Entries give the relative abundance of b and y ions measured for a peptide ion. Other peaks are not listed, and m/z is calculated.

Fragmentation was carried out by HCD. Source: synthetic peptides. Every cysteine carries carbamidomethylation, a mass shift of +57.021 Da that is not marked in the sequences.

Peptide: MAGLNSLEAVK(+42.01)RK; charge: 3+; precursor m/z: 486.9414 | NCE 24
203.085 12 b2
260.106 3 b3
322.216 1 y5++
473.319 1 y3
486.795 3 y8++
543.817 11 y9++
572.388 1 y4
600.359 6 y10++
628.870 100 y11++
643.425 3 y5
664.388 92 y12++
772.468 3 y6
885.552 1 y7

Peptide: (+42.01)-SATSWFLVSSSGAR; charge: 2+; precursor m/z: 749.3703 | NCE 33
175.119 25 y1
201.087 11 b2
246.156 6 y2
302.135 28 b3
303.178 15 y3
389.167 19 b4
390.210 20 y4
477.242 39 y5
564.274 94 y6
575.246 19 b5
663.342 79 y7
722.314 23 b6
776.426 80 y8
835.398 5 b7
923.495 100 y9
1109.574 40 y10
1196.606 29 y11

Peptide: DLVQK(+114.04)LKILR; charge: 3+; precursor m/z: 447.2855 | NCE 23
229.118 18 b2
321.737 1 y5++
328.187 3 b3
401.287 2 y3
442.806 6 y6++
506.835 34 y7++
556.369 100 y8++

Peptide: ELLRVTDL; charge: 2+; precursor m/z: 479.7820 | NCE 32
132.102 89 y1
243.134 15 b2
247.129 47 y2
512.319 12 b4
603.346 53 y5
712.435 11 b6
716.430 100 y6
827.462 49 b7

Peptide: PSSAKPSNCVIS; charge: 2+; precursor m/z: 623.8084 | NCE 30
106.050 5 y1
185.092 22 b2
219.134 44 y2
272.124 8 b3
343.161 16 b4
465.211 100 b9++
471.256 31 b5
478.233 2 y4
514.745 73 b10++
568.309 1 b6
571.287 13 b11++
575.282 2 y11++
655.341 2 b7
769.384 6 b8
776.361 12 y7
904.456 5 y8
929.415 26 b9
975.493 2 y9
1028.483 58 b10
1062.525 10 y10
1149.557 10 y11

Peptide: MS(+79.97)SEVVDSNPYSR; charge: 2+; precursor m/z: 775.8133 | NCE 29
175.119 8 y1
262.151 6 y2
299.046 6 b2
425.214 3 y3
515.121 9 b4
522.267 35 y4
614.189 3 b5
636.310 12 y5
723.342 40 y6
838.369 95 y7
937.437 100 y8
1036.506 42 y9
1165.548 9 y10
1252.580 7 y11

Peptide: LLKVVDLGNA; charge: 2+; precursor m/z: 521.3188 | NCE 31
204.098 61 y2
227.175 44 b2
261.119 21 y3
334.721 12 b6++
355.270 17 b3
374.203 7 y4
391.263 5 b7++
419.773 5 b8++
454.339 57 b4
476.795 3 b9++
489.230 7 y5
553.407 47 b5
588.299 7 y6
668.434 100 b6
781.518 38 b7
815.462 67 y8
838.540 68 b8
928.546 16 y9
952.583 10 b9